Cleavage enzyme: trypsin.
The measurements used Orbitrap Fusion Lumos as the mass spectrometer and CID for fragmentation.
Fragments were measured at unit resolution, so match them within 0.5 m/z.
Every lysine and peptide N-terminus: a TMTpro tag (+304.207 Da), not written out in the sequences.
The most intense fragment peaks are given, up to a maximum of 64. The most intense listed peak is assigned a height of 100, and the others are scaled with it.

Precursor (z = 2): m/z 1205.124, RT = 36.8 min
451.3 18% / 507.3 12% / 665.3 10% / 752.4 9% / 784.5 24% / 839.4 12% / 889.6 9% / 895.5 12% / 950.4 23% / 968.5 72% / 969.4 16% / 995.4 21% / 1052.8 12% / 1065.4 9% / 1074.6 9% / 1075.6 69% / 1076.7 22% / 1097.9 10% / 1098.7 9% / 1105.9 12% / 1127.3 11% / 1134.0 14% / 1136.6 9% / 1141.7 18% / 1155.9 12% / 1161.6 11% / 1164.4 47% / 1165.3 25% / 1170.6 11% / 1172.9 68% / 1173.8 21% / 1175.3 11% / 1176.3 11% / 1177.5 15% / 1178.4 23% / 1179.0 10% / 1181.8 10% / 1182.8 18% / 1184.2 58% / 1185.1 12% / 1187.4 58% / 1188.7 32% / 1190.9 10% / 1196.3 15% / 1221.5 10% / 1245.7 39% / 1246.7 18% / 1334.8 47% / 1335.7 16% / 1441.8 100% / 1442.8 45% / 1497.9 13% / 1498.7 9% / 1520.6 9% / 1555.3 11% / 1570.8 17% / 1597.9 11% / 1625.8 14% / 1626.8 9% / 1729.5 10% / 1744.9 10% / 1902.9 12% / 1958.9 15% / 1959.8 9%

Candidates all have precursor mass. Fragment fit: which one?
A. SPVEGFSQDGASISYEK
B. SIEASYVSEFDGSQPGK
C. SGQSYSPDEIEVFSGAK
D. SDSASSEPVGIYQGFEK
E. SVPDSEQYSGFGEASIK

D, i.e. SDSASSEPVGIYQGFEK.

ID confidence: firm
Ions assigned: 451.3: y1; 507.3: b2; 665.3: b4; 752.4: b5; 784.5: y4; 839.4: b6; 895.5: y5-NH3; 950.4: b7-H2O; 968.5: b7; 969.4: b7 M+1; 1075.6: y6; 1076.7: y6 M+1; 1136.6: a9; 1164.4: b9; 1165.3: b9 M+1; 1170.6: y7-H2O; 1188.7: y7; 1196.3: parent-H2O^2; 1221.5: b10; 1245.7: y8; 1246.7: y8 M+1; 1334.8: b11; 1335.7: b11 M+1; 1441.8: y10; 1442.8: y10 M+1; 1497.9: b12; 1498.7: b12 M+1; 1570.8: y11; 1597.9: a13; 1625.8: b13; 1626.8: b13 M+1; 1744.9: y13; 1902.9: y15; 1958.9: b16; 1959.8: b16 M+1